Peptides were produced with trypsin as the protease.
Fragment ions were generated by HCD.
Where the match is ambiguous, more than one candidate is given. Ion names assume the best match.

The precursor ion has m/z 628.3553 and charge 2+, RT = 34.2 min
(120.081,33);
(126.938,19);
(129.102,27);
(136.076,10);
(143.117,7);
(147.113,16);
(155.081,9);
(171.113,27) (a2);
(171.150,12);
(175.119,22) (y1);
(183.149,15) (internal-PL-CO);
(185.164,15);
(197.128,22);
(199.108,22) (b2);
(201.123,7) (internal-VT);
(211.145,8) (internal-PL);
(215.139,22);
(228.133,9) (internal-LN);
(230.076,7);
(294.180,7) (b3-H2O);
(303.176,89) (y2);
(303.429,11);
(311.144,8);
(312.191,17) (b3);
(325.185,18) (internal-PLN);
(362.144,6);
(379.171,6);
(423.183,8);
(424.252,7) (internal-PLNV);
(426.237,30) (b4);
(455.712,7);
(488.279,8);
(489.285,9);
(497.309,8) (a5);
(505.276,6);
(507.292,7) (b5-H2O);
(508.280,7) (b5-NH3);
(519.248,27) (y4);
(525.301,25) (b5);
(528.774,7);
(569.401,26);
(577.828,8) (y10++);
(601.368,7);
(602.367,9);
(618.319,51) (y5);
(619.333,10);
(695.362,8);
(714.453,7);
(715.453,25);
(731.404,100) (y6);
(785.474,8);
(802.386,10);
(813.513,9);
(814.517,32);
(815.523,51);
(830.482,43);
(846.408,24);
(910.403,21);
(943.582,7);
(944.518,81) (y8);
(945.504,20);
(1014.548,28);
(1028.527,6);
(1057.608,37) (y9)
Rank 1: TPLNVIVTDQR, probability 99%
Mods: none | Error: +2.3 ppm | Share of listed intensity explained: 50% | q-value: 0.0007 | Order not shown by the fragments: T8-D9